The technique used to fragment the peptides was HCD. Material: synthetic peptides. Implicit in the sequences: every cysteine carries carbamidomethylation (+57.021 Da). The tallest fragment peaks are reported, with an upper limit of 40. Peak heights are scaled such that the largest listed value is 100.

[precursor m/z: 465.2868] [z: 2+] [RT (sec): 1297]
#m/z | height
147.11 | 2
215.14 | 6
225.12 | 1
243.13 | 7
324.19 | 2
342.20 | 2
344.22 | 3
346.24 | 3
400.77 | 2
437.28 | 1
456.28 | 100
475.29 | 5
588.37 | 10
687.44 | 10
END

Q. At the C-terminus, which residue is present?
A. Lysine, K.

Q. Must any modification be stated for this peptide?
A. No reportable modification.

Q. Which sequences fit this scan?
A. ELVLEAKK
Confidence: 0.99

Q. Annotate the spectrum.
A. 147.11 (y1 +K), 346.24 (y3 +AK), 475.29 (y4 +E), 588.37 (y5 +L), 687.44 (y6 +V), 344.22 (y6++), 400.77 (y7++ +L), 243.13 (b2 +EL), 342.20 (b3 +V), 225.12 (b2-H2O), 324.19 (b3-H2O), 437.28 (b4-H2O), 215.14 (a2), 456.28 (parent-H2O++)

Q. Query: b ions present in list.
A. b2 and b3.

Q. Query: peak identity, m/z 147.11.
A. m/z 147.11, ion y1, the last residue (K), charge 1+.

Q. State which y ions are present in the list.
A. y1, y3, y4, y5, y6 and y7.

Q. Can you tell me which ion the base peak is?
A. The ion observed at m/z 456.28 is parent-H2O++. It represents the whole peptide after loss of water.